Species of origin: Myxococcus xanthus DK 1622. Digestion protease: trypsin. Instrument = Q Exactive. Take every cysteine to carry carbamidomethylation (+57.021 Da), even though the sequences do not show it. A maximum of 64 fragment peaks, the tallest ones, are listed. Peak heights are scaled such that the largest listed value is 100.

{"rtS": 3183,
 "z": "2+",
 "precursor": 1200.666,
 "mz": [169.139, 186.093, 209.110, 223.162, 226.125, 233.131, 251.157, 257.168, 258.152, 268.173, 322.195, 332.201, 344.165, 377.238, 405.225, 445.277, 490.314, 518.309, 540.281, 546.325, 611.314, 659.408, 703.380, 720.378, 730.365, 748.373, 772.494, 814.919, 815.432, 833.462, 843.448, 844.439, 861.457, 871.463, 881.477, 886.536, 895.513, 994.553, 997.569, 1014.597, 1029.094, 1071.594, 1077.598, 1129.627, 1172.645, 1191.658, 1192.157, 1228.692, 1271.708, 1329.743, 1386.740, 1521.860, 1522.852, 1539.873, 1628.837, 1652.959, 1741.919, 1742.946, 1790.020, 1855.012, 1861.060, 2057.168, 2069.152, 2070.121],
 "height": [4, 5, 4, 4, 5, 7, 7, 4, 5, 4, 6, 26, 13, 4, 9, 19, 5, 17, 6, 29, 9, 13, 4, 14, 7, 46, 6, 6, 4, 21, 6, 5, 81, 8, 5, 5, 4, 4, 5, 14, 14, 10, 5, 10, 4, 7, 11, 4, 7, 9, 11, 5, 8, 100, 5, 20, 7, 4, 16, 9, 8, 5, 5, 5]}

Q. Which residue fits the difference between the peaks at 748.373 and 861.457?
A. gap=113.084; residue=leucine or isoleucine (L/I); residue mass=113.084

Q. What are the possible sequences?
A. SAGQPVAHLPITVDQNLLTLGQK
Confidence: firm

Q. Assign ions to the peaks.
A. int. PVAH (405.225) | y_4 (445.277) | int. PVAHL (518.309) | b_6 (540.281) | y_5 (546.325) | b_7 (611.314) | y_6 (659.408) | a_8 (720.378) | b_8-H2O (730.365) | b_8 (748.373) | y_7 (772.494) | b_16^2+ (814.919) | a_9 (833.462) | b_9-H2O (843.448) | b_9-NH3 (844.439) | b_9 (861.457) | b_17^2+ (871.463) | y_8 (886.536) | y_16^2+ (895.513) | y_9-NH3 (997.569) | y_9 (1014.597) | y_19^2+ (1029.094) | b_11 (1071.594) | y_10 (1129.627) | b_12 (1172.645) | parent-H2O^2+ (1191.658) | parent-NH3^2+ (1192.157) | y_11 (1228.692) | b_13 (1271.708) | y_12 (1329.743) | b_14 (1386.740) | y_14-H2O (1521.860) | y_14-NH3 (1522.852) | y_14 (1539.873) | b_16 (1628.837) | y_15 (1652.959) | b_17 (1741.919) | y_16 (1790.020) | b_18 (1855.012) | y_17 (1861.060) | y_19 (2057.168) | b_20 (2069.152)

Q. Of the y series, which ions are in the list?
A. y4, y5, y6, y7, y8, y9, y10, y11, y12, y14, y15, y16, y17 and y19.

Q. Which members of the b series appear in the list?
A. b6, b7, b8, b9, b11, b12, b13, b14, b16, b17, b18 and b20.